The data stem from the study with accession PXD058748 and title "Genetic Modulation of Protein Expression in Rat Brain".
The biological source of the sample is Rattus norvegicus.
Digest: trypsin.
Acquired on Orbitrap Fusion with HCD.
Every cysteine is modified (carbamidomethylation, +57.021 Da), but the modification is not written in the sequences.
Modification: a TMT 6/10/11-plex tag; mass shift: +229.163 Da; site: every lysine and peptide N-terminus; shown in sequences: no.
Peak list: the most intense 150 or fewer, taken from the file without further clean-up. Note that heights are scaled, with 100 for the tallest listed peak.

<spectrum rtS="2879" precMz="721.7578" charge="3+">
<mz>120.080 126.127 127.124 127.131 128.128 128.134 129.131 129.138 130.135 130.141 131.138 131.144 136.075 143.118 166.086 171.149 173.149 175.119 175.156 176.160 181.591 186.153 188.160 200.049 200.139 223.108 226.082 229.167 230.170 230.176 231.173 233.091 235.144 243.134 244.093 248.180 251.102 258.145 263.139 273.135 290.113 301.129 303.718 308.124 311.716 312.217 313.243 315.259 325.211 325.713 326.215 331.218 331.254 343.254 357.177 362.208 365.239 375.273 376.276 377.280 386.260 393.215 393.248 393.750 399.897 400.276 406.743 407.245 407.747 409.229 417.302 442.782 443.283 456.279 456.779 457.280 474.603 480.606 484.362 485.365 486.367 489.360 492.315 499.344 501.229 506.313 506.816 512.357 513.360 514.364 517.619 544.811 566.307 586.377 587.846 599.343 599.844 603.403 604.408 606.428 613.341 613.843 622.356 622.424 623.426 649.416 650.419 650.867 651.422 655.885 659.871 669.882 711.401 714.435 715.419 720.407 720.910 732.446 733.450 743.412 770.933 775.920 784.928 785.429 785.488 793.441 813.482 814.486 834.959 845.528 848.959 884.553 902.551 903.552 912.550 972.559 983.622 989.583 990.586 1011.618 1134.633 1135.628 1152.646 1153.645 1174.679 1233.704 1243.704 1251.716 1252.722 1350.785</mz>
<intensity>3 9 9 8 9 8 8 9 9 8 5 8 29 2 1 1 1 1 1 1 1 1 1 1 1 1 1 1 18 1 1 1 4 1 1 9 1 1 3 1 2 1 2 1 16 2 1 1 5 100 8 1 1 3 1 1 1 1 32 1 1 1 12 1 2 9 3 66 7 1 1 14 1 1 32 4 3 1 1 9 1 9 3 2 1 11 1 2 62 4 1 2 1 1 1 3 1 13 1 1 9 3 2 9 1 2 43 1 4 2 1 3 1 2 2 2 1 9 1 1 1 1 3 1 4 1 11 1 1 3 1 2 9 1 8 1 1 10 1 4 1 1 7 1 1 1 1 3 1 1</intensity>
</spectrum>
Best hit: LGLHYVVYSGLENIK
Match confidence: 0.99
Modified residues: only the fixed ones
Theoretical neutral mass: 2162.2505 Da
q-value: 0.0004
Measured neutral mass: 2162.252 Da
Peaks accounted for:
reporter: 126.13
reporter: 127.12
reporter: 127.13
reporter: 128.13
reporter: 128.13
reporter: 129.13
reporter: 129.14
reporter: 130.14
reporter: 130.14
reporter: 131.14
reporter: 131.14
Y immonium: 136.08
internal-YS-CO: 223.11
internal-EN-H2O: 226.08
tag ion: 230.17
tag ion M+1: 231.17
internal-YS-H2O: 233.09
internal-YV-CO: 235.14
internal-LE: 243.13
internal-EN: 244.09
internal-YS: 251.10
internal-SGL: 258.15
internal-YV: 263.14
internal-HY-CO: 273.14
internal-YSG-H2O: 290.11
internal-HY: 301.13
internal-YSG: 308.12
a1: 315.26
b4 2+: 325.71
b4 2+ M+1: 326.22
b1: 343.25
internal-LEN: 357.18
internal-YVV: 362.21
y1: 376.28
y1 M+1: 377.28
b2: 400.28
b5 2+: 407.25
b5 2+ M+1: 407.75
b6 2+: 456.78
b6 2+ M+1: 457.28
a3: 485.37
a3 M+1: 486.37
y2: 489.36
b7 2+: 506.31
b7 2+ M+1: 506.82
b3: 513.36
b3 M+1: 514.36
y3-NH3: 586.38
b8 2+: 587.85
y3: 603.40
y3 M+1: 604.41
b9-H2O 2+: 622.36
a4: 622.42
a4 M+1: 623.43
b4: 650.42
b10-H2O 2+: 650.87
b4 M+1: 651.42
b10 2+: 659.87
y4-H2O: 714.44
y4-NH3: 715.42
y4: 732.45
y4 M+1: 733.45
a5: 785.49
b5: 813.48
b5 M+1: 814.49
y5: 845.53
a6: 884.55
y6: 902.55
y6 M+1: 903.55
b6: 912.55
y7-NH3: 972.56
a7: 983.62
y7: 989.58
y7 M+1: 990.59
b7: 1011.62
y8-H2O: 1134.63
y8-NH3: 1135.63
y8: 1152.65
y8 M+1: 1153.65
b8: 1174.68
y9-H2O: 1233.70
b9-H2O: 1243.70
y9: 1251.72
y9 M+1: 1252.72
y10: 1350.79